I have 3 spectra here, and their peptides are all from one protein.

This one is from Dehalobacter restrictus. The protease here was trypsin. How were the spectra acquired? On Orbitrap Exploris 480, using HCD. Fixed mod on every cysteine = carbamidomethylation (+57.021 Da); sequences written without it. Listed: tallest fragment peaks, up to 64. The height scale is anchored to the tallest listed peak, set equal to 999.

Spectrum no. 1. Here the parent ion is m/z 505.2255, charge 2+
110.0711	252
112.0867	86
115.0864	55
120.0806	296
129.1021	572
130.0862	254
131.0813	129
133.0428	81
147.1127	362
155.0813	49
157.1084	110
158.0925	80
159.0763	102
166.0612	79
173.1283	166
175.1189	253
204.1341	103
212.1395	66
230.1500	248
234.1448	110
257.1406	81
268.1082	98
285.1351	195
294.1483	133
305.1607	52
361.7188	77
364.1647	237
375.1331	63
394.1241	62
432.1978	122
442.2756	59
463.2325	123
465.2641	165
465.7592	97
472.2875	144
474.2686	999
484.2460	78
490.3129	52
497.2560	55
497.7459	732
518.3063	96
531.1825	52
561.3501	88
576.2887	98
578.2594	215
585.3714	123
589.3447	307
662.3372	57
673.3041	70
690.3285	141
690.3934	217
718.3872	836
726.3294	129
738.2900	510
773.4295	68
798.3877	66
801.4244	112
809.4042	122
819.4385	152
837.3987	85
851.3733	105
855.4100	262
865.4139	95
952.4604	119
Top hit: ASICDVCGK [99%]
Peak identities:
- 147.11: y1
- 204.13: y2
- 364.16: y3
- 463.23: y4
- 578.26: y5
- 738.29: y6
- 851.37: y7
- 159.08: b2
- 129.10: y1-H2O
- 130.09: y1-NH3
- 131.08: a2
- 375.13: internal-CDV
- 133.04: C(cam) immonium

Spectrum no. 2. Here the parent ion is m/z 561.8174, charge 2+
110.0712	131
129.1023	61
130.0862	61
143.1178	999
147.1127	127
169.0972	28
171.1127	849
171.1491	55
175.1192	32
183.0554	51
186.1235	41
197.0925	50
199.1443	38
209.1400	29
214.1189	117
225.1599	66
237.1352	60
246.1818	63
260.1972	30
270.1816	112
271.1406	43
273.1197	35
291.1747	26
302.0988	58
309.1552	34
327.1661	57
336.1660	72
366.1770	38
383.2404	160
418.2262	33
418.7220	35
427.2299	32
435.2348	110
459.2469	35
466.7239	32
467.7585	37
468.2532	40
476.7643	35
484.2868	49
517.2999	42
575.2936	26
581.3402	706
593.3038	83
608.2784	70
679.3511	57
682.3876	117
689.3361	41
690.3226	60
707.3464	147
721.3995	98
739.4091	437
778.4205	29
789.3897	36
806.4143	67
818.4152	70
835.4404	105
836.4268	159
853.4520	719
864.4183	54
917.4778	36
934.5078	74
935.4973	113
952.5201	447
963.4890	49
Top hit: AVVNGTPTHVK [99%]
Peak identities:
- 147.11: y1
- 246.18: y2
- 383.24: y3
- 484.29: y4
- 581.34: y5
- 291.17: y5^2
- 682.39: y6
- 739.41: y7
- 853.45: y8
- 427.23: y8^2
- 952.52: y9
- 476.76: y9^2
- 171.11: b2
- 270.18: b3
- 129.10: y1-H2O
- 130.09: y1-NH3
- 721.40: y7-H2O
- 835.44: y8-H2O
- 836.43: y8-NH3
- 418.23: y8-H2O^2
- 934.51: y9-H2O
- 935.50: y9-NH3
- 467.76: y9-H2O^2
- 468.25: y9-NH3^2
- 143.12: a2
- 171.15: internal-VV-CO
- 186.12: internal-VN-CO
- 199.14: internal-VV
- 209.14: internal-HV-CO
- 214.12: internal-VN
- 237.14: internal-HV
- 271.14: internal-VNG
- 273.12: internal-NGT
- 336.17: internal-PTH
- 435.23: internal-PTHV
- 110.07: H immonium

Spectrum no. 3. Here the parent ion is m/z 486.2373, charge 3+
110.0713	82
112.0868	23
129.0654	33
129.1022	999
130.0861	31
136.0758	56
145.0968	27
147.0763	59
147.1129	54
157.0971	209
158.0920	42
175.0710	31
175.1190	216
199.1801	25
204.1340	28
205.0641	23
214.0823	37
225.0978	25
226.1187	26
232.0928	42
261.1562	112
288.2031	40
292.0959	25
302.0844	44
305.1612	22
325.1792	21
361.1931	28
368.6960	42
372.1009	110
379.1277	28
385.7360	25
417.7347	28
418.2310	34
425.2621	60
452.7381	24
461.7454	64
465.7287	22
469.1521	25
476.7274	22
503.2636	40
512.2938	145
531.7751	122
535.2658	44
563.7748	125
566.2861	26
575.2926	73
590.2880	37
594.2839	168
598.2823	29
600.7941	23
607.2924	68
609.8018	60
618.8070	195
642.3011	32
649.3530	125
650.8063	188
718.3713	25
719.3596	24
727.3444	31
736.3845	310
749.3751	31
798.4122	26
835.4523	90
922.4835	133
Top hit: GVSSGM(ox)SVSHSHIR [99%]
Peak identities:
- 175.12: y1
- 288.20: y2
- 425.26: y3
- 512.29: y4
- 649.35: y5
- 325.18: y5^2
- 736.38: y6
- 368.70: y6^2
- 835.45: y7
- 418.23: y7^2
- 922.48: y8
- 461.75: y8^2
- 535.27: y9^2
- 563.77: y10^2
- 607.29: y11^2
- 650.81: y12^2
- 157.10: b2
- 158.09: y1-NH3
- 718.37: y6-H2O
- 719.36: y6-NH3
- 452.74: y8-H2O^2
- 503.26: y9-CH4SO^2
- 531.78: y10-CH4SO^2
- 575.29: y11-CH4SO^2
- 598.28: y11-H2O^2
- 618.81: y12-CH4SO^2
- 226.12: b3-H2O
- 129.10: a2
- 147.08: internal-SS-CO
- 175.07: internal-SS
- 205.06: internal-GM(ox)
- 214.08: internal-SSG-H2O
- 225.10: internal-SH
- 232.09: internal-SSG
- 292.10: internal-SGM(ox)
- 379.13: internal-SSGM(ox)
- 110.07: H immonium
- 112.09: R-NH3 immonium

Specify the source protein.
Large ribosomal subunit protein bL28 (rpmB, A0A857DHM6).

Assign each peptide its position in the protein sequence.
ASICDVCGK (2-10), GVSSGMSVSHSHIR (11-24), AVVNGTPTHVK (38-48).

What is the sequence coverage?
A total of 34 of 63 residues (54%).